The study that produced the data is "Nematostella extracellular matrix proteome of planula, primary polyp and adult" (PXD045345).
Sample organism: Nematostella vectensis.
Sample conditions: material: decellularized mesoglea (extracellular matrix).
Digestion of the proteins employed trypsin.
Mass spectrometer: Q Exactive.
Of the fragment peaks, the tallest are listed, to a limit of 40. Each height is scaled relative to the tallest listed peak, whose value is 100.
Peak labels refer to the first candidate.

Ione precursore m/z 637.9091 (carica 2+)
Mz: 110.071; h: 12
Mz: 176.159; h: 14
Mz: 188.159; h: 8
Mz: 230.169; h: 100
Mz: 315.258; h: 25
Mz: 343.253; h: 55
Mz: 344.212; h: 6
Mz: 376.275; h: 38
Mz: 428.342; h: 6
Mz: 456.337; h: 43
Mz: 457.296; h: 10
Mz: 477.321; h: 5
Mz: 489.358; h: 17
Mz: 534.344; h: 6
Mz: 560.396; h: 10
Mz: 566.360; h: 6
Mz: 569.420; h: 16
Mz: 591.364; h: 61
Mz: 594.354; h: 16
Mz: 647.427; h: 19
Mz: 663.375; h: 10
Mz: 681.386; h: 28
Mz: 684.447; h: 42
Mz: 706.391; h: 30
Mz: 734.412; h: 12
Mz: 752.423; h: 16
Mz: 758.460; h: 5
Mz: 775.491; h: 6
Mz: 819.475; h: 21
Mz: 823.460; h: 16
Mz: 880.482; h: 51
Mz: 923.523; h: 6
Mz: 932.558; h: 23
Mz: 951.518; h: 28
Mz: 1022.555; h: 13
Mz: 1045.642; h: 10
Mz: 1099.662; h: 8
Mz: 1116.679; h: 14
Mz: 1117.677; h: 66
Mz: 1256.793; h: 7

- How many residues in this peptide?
  8 residues in total.

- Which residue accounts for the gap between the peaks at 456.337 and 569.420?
  Difference 113.083, in line with leucine or isoleucine (L/I) (residue mass 113.084).

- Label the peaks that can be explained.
  y(1) +K(+229.16): 376.275
y(2) +T: 477.321
y(3) +G: 534.344
y(4) +G: 591.364
y(5) +D: 706.391
y(6) +I: 819.475
y(7) +L: 932.558
b(1) +(+229.16)-L: 343.253
b(2) +L: 456.337
b(3) +I: 569.420
b(4) +D: 684.447
a(1): 315.258
a(2): 428.342
tag ion: 230.169

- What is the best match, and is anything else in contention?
  (+229.16)-LLIDGGTK(+229.16) (0.99)